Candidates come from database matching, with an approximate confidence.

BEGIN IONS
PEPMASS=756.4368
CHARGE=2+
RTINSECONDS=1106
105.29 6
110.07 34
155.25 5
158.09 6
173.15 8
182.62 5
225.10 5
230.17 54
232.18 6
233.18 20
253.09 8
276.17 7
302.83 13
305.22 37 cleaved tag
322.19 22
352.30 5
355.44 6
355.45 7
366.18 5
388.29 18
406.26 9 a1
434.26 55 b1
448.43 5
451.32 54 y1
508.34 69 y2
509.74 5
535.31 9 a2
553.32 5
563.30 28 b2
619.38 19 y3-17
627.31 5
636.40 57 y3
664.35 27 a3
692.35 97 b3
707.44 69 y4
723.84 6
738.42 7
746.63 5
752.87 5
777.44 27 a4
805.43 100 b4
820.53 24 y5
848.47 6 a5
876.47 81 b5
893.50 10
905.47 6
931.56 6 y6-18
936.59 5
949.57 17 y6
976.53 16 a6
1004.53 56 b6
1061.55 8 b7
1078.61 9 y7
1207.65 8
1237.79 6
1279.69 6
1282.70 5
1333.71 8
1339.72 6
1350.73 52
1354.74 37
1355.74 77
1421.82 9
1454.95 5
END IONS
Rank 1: (tmtpro)-EEELAQGK(tmtpro) [secure]
PTMs: a TMTpro tag on the N-terminus and a TMTpro tag on K8
Formula: C53[13C]14H112N12[15N]4O22
Calculated mass: 1510.8488 Da
Intensity explained: 63%
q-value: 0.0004
Source protein: Periplakin (Ppl, G5E898)
Residues: 1338-1345
Taxon: Mus musculus

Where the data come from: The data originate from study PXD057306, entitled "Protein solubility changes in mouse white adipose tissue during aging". Material from Mus musculus was analysed. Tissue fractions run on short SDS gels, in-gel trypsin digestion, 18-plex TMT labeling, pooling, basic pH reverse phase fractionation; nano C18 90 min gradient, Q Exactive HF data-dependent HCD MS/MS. Conditions of this sample: run type: fraction series; material: white adipose tissue; fraction: basic pH reverse phase fraction 12. The peptides come from proteins digested with trypsin. Peptides were fragmented with HCD and the spectra were recorded on Q Exactive HF.